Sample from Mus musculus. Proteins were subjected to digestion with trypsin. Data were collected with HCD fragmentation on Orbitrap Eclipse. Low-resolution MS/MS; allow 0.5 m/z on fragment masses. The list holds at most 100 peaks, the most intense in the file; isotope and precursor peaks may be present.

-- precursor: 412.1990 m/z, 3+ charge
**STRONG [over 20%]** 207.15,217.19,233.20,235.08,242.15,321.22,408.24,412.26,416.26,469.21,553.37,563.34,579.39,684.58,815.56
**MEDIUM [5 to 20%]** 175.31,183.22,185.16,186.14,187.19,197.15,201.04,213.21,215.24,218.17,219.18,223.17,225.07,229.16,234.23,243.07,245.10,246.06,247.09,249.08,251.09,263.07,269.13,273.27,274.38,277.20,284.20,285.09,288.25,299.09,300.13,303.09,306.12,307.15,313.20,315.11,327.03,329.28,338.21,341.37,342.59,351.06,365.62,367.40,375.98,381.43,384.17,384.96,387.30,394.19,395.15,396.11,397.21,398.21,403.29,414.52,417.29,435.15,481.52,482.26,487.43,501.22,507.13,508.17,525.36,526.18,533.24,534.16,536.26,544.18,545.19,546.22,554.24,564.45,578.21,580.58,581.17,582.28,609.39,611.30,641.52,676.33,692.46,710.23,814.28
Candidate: GQSFMMHQIR
Chance of being right: 0.99
Lower-ranked matches: none found
Mods: none
Precursor mass error: +0.4 ppm
Share of listed intensity explained: 15%
Backbone bonds with an ion: 5 of 9
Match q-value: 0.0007
Source protein: Pseudouridylate synthase 1 homolog (Pus1, Q9WU56)
Protein positions: 282-291
Species: Mus musculus
Order not shown by the fragments: G1-Q2, S3-F4, I9-R10
Peaks accounted for:
* 186.14 = b2
* 277.20 = y4 2+
* 288.25 = y2
* 408.24 = y6 2+
* 416.26 = y3
* 417.29 = y3 13C
* 525.36 = y8 2+
* 553.37 = y4
* 554.24 = y4 13C
* 815.56 = y6